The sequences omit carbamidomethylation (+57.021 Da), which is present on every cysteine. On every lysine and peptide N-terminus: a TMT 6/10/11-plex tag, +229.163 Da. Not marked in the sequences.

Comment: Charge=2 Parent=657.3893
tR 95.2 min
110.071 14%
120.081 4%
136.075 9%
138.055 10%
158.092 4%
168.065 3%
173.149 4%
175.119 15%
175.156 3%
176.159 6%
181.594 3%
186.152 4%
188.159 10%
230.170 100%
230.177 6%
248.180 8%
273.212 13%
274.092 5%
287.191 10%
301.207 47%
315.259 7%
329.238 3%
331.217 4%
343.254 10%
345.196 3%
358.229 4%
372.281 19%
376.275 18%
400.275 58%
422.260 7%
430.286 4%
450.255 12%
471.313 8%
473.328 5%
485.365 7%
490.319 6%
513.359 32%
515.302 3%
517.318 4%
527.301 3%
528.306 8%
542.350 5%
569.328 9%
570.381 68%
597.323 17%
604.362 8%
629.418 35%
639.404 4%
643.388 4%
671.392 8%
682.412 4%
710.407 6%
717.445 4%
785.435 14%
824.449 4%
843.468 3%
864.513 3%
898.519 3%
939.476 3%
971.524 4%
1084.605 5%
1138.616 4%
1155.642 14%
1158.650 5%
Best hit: LQAENLQIR
Assignment confidence: fairly confident, 90%
Calculated mass: 1312.7666 Da; Mass error: -1.9 ppm; Intensity explained: 25%; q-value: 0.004; Residues whose order the peaks leave open: Q7-I8
Ion assignments:
intact tag: 230.170
y1: 175.119
b5: 785.435
b1: 343.254
b2: 471.313
b4: 671.392
a1: 315.259
b3: 542.350
y1-NH3: 158.092
y8: 971.524
y5: 643.388
b6: 898.519
y7: 843.468

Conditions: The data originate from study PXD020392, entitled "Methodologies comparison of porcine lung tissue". In terms of species, the sample is from Sus scrofa domesticus. Experimental condition: material: lung tissue; tmt mix: control and hydrogen sulfide inhalation lung samples; fraction: fraction 4. The enzyme used for digestion was trypsin. Instrument: Orbitrap Fusion Lumos, HCD.